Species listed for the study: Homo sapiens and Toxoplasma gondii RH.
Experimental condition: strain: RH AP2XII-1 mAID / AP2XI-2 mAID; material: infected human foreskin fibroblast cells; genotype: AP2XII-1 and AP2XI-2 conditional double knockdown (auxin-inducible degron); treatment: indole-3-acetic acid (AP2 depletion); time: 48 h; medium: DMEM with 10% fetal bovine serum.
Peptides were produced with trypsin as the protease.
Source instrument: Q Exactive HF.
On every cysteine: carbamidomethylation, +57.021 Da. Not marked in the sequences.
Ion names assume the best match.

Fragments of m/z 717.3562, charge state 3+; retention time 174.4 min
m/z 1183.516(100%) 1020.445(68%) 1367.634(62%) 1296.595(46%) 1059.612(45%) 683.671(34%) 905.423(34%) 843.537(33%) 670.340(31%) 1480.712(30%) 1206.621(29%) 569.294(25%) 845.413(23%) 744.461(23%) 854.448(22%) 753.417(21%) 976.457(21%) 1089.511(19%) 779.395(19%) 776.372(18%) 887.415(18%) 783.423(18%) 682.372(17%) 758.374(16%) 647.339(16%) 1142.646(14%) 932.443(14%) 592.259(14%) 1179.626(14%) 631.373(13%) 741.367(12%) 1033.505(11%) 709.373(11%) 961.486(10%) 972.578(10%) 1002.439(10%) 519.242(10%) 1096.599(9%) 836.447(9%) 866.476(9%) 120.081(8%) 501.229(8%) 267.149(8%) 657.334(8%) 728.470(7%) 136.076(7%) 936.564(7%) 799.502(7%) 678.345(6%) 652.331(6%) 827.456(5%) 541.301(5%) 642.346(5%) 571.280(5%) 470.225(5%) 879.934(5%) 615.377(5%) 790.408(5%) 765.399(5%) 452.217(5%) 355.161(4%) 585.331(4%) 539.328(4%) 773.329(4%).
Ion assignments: 1183.516 [y9] | 1020.445 [y8] | 1367.634 [y11] | 1296.595 [y10] | 683.671 [y18 3+] | 905.423 [y7] | 670.340 [b7] | 1480.712 [y12] | 569.294 [int. PN(+0.98)GSIV] | 854.448 [b9] | 776.372 [y6] | 887.415 [y7-H2O] | 783.423 [b8] | 758.374 [y6-H2O] | 647.339 [y5] | 592.259 [y9 2+] | 1002.439 [y8-H2O] | 519.242 [y4] | 836.447 [b9-H2O] | 501.229 [y4-H2O] | 136.076 [Imm-Y] | 652.331 [b7-H2O] | 642.346 [a7] | 571.280 [b6] | 470.225 [int. PN(+0.98)GSI] | 790.408 [y13 2+]
Putative peptide: TPN(+0.98)GSIVIALYDEEKEQDK, 0.90
Modified residues: deamidation on N3
Chemical formula: C93H148N22O36
Monoisotopic mass: 2149.0427 Da
Residues the ladder does not order: P2-I6, E16-K19